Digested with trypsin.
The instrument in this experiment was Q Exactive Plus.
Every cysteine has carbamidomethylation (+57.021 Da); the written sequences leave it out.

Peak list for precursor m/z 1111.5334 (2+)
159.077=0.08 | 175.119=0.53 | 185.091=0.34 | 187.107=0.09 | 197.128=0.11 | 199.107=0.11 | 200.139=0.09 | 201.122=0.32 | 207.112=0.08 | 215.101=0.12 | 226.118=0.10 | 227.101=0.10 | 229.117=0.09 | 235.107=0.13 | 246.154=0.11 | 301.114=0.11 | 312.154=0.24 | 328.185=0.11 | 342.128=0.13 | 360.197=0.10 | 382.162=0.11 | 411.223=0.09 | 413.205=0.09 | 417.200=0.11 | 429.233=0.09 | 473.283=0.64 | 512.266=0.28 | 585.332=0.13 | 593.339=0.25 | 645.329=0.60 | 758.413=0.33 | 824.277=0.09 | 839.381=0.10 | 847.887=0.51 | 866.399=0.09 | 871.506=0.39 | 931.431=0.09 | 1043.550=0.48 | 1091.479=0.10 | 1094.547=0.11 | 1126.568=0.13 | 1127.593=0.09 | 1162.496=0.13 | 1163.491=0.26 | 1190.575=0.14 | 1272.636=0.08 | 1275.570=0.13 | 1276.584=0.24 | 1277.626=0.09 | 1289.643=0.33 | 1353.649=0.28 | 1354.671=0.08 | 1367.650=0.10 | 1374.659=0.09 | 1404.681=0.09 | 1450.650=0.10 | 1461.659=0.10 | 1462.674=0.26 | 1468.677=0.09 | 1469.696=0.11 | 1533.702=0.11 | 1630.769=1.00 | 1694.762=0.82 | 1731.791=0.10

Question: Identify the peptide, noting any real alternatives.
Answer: {"YALDQGLSVIACCGEPLEAR": "99%"}

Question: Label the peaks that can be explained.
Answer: 175.119 -> y1 +R | 246.154 -> y2 +A | 585.332 -> y5 +PLE | 931.431 -> y8 +CGE | 1091.479 -> y9 +C | 1162.496 -> y10 +A | 1275.570 -> y11 +I | 1374.659 -> y12 +V | 1461.659 -> y13 +S | 235.107 -> b2 +YA | 1043.550 -> b10-17 | 207.112 -> a2

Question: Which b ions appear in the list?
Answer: b2.

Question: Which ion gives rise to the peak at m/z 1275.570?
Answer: The signal at m/z 1275.570 is annotated y11: the last 11 residues (IACCGEPLEAR), charge 1+.

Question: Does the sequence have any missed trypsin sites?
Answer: There are none.